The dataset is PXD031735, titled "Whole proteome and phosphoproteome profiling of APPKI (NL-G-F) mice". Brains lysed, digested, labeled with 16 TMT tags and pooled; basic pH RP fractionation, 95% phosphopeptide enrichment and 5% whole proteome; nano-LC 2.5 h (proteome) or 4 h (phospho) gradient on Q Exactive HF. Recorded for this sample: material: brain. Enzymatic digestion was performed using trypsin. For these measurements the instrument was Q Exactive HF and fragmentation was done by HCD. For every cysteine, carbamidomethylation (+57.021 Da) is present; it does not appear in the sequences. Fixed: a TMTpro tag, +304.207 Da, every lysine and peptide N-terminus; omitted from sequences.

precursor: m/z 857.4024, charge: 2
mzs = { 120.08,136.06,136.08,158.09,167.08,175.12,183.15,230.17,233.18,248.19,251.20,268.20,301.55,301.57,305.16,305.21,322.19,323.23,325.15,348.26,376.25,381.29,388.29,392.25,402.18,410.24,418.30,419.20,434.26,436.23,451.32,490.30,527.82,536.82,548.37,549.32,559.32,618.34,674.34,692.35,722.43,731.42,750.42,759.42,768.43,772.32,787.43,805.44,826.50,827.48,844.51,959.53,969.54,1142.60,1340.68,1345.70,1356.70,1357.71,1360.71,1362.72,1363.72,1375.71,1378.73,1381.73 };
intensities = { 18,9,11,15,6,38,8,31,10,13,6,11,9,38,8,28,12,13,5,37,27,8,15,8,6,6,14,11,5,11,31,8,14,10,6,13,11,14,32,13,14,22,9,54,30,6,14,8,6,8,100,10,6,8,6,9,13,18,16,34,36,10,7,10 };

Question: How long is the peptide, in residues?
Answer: A total of 11 residues.

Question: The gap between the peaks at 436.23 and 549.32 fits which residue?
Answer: A gap of 113.09 fits leucine or isoleucine (L/I), residue mass 113.08.

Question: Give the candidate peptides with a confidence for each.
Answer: ANS(+79.97)DIIS(+79.97)LNFR
How sure: high, 99%

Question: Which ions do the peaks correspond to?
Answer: 175.12 y1, 322.19 y2, 436.23 y3, 549.32 y4, 376.25 b1, 490.30 b2, 772.32 b4, 158.09 y1-NH3, 305.16 y2-NH3, 419.20 y3-NH3, 618.34 y5-H3PO4, 731.42 y6-H3PO4, 844.51 y7-H3PO4, 959.53 y8-H3PO4, 559.32 b3-H3PO4, 674.34 b4-H3PO4, 787.43 b5-H3PO4, 348.26 a1, 120.08 imm. F, 305.21 whole tag

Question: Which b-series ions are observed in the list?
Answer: b1, b2 and b4.

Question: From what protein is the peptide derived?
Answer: Protein FAM110B (Fam110b, Q8C739), residues 295 to 305.

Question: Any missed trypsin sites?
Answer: Zero missed sites.

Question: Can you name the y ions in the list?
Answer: y1, y2, y3 and y4.